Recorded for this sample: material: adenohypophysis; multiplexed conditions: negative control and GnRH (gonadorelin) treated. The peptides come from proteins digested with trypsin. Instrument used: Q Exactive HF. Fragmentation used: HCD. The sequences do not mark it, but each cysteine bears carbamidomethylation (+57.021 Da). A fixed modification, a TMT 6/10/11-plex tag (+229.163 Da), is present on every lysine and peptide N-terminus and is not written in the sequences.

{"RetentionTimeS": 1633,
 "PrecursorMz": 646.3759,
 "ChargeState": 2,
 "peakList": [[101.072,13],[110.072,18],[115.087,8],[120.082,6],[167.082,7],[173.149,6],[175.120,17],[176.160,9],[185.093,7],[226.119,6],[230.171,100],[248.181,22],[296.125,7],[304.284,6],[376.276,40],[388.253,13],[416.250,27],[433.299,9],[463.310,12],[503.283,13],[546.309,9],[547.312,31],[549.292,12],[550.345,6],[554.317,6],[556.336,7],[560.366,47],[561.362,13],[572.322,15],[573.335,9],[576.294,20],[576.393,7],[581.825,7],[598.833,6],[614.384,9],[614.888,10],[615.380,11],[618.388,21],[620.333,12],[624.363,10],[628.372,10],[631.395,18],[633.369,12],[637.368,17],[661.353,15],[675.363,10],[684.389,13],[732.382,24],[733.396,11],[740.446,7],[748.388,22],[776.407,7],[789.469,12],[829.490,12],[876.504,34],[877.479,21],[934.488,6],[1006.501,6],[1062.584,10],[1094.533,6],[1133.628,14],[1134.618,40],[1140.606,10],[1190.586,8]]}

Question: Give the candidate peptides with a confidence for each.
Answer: {"WSGTAPSK": 0.99}

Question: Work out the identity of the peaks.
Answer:
m/z 230.171: tag ion
m/z 560.366: y3
m/z 376.276: y1
m/z 876.504: y7
m/z 416.250: b1
m/z 732.382: b5
m/z 631.395: y4
m/z 637.368: parent-H2O 2+
m/z 661.353: b4
m/z 388.253: a1
m/z 503.283: b2
m/z 789.469: y6
m/z 463.310: y2

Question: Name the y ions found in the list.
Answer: y1, y2, y3, y4, y6 and y7.

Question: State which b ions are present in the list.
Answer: b1, b2, b4 and b5.

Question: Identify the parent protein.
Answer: Double-strand break repair protein MRE11 (Mre11, Q9JIM0), residues 664 to 671.

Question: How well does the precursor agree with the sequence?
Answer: The computed m/z is 646.3742; the error is therefore +2.7 ppm.